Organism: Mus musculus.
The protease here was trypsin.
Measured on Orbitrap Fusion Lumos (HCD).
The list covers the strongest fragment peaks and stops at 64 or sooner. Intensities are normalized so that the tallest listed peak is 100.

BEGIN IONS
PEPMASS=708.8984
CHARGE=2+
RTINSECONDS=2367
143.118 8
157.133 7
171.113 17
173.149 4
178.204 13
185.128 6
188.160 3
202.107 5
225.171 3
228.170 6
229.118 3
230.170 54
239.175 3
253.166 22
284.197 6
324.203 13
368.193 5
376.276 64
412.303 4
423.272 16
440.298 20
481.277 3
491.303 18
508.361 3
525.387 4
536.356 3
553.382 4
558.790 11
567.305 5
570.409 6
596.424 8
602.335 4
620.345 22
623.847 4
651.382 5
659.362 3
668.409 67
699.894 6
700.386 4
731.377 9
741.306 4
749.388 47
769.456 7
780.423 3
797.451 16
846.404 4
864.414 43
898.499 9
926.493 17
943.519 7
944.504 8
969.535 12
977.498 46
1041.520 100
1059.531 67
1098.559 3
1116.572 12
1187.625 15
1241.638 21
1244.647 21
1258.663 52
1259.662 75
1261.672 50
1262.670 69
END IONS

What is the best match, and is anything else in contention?
VALRLDEEDK(+229.16) (prob. 0.99)

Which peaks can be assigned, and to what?
a(2) 143.118, internal-AL-CO 157.133, b(2) 171.113, internal-AL 185.128, internal-LD 229.118, whole tag 230.170, b(3) 284.197, y(1) 376.276, a(4) 412.303, b(4)-NH3 423.272, b(4) 440.298, y(2) 491.303, a(5) 525.387, b(5)-NH3 536.356, b(5) 553.382, y(7)-NH3++ 558.790, y(7)++ 567.305, y(3)-H2O 602.335, y(3) 620.345, y(8)++ 623.847, b(6)-NH3 651.382, y(9)++ 659.362, b(6) 668.409, prec-H2O++ 699.894, prec-NH3++ 700.386, y(4)-H2O 731.377, y(4) 749.388, a(7) 769.456, b(7)-NH3 780.423, b(7) 797.451, y(5)-H2O 846.404, y(5) 864.414, a(8) 898.499, b(8) 926.493, y(6) 977.498, b(9) 1041.520, y(7)-NH3 1116.572

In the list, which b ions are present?
b2, b3, b4, b5, b6, b7, b8 and b9.

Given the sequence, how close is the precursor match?
Expected m/z 708.8984; deviation 0.0 ppm.